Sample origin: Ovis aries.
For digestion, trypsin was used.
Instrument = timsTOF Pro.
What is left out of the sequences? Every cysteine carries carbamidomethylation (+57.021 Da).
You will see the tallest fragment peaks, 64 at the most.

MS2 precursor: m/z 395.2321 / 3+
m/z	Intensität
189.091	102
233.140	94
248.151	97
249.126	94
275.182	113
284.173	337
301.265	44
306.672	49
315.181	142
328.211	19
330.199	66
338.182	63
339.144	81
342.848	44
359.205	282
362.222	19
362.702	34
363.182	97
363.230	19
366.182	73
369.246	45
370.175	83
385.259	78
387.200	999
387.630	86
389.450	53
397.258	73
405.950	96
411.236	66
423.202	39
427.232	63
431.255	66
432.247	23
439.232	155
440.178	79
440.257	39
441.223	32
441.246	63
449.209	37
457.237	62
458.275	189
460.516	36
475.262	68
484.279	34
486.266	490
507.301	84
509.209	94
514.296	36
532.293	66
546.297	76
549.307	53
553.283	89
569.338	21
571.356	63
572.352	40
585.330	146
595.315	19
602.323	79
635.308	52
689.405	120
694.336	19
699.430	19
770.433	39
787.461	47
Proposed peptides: {"RTEVLTSLHK": "99%"}
Elemental formula: C51H90N16O16
Observed mass: 1182.674 Da
Peak assignments: y2 at 284.173, int SLH at 338.182, a3 at 359.205, b3-NH3 at 370.175, b3 at 387.200, y3 at 397.258, int TSLH at 439.232, a4 at 458.275, y4 at 484.279, b4 at 486.266, y9++ at 514.296, y5 at 585.330